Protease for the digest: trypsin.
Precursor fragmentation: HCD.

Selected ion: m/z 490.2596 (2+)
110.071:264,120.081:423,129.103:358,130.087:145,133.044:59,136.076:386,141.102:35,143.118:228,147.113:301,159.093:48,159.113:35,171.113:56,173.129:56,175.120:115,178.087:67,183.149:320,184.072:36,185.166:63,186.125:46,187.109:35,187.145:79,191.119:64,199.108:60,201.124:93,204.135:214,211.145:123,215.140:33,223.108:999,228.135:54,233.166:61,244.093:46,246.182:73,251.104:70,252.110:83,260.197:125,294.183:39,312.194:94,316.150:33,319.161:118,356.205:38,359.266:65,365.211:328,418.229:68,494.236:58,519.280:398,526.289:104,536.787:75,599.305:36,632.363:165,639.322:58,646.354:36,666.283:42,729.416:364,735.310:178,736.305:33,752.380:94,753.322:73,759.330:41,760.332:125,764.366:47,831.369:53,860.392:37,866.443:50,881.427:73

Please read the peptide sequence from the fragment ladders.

The precursor at m/z 490.2596, charge 2+, has a neutral mass of 978.505 Da.

y ions in order from the C-terminus, measured from water plus a proton (19.018):
y1 147.113: +128.095 = K
y2 204.135: +57.022 = G
y3 319.161: +115.026 = D
y4 418.229: +99.068 = V
y5 519.280: +101.051 = T
y6 632.363: +113.083 = L/I
y7 729.416: +97.053 = P
Spacing between the final y ion and MH+: 250.10 = a gap that may be S + Y (this step gives no order)

Putting the steps together: <250.10>PLTVDGK. This is not a full sequence. Mass does not tell L from I, so L stands for either.

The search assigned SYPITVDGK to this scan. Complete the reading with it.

SY weighs 250.095, for the gap of 250.10.
The whole peptide comes to 978.502 Da, against 978.505 measured.

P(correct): 0.99
Matched peaks: y1 +K = 147.113, y2 +G = 204.135, y3 +D = 319.161, y4 +V = 418.229, y5 +T = 519.280, y6 +I = 632.363, y7 +P = 729.416, y7^2 = 365.211, b2 +SY = 251.104, y1-H2O = 129.103, y1-NH3 = 130.087, y2-H2O = 186.125, y2-NH3 = 187.109, y7-H2O^2 = 356.205, a2 = 223.108, TV-CO internal = 173.129, PI-CO internal = 183.149, IT-CO internal = 187.145, TV internal = 201.124, PI internal = 211.145, IT internal = 215.140, PIT-H2O internal = 294.183, PIT internal = 312.194, TVD internal = 316.150, PITVD internal = 526.289, imm(Y) = 136.076